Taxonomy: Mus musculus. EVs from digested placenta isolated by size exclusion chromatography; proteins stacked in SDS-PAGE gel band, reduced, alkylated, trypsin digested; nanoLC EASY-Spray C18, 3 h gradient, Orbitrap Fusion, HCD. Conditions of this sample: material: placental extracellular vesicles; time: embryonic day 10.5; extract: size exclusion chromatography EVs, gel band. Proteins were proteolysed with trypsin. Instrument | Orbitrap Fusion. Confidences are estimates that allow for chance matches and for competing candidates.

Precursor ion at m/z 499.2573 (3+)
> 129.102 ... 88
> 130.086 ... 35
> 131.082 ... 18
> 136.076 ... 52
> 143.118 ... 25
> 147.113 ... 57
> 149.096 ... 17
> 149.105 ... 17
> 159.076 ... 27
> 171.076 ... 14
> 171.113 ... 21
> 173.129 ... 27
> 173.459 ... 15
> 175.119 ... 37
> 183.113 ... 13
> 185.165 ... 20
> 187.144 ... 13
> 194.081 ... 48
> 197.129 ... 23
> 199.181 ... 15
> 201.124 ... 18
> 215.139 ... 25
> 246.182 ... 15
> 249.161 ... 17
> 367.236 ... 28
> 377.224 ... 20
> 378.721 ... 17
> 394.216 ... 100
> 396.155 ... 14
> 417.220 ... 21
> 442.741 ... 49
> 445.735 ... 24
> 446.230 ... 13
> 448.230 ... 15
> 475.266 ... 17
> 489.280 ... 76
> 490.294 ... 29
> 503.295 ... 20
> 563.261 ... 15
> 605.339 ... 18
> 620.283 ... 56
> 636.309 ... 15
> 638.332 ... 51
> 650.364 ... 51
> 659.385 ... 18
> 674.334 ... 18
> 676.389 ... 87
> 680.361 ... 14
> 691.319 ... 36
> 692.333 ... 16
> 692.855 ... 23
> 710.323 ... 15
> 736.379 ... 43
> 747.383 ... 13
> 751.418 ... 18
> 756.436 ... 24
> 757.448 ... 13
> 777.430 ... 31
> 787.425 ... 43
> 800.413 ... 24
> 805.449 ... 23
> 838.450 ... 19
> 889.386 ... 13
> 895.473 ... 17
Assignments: {"y1-H2O": 129.102, "y1-NH3": 130.086, "Imm-Y": 136.076, "y1": 147.113, "y2": 246.182, "y3": 377.224, "y7-H2O^2": 394.216, "b3": 448.230, "b4": 563.261, "b5": 620.283, "y6-NH3": 659.385, "b6": 691.319, "b6 iso1": 692.333, "y7-H2O": 787.425, "y7": 805.449, "b8-H2O": 889.386}
Top candidate: RYQDGAESVLMVK
Match probability: 99%
Modifications: none | Calculated monoisotopic mass: 1494.7501 Da | Precursor mass error: +0.0 ppm | Matched intensity: 33% | Bond coverage: 7 of 12 | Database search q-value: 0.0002 | From protein: Adhesion G protein-coupled receptor F5 (Adgrf5, G5E8Q8) | Protein's organism: Mus musculus | Precursor neutral mass: 1494.750 Da | Residues whose order the peaks leave open: R1-Q3, E7-L10
Another precursor seems to contribute: TGSIYWAAK (2+), giving b2 159.076, y4 475.266, y5 638.332, y6 751.418, y7 838.450, y8 895.473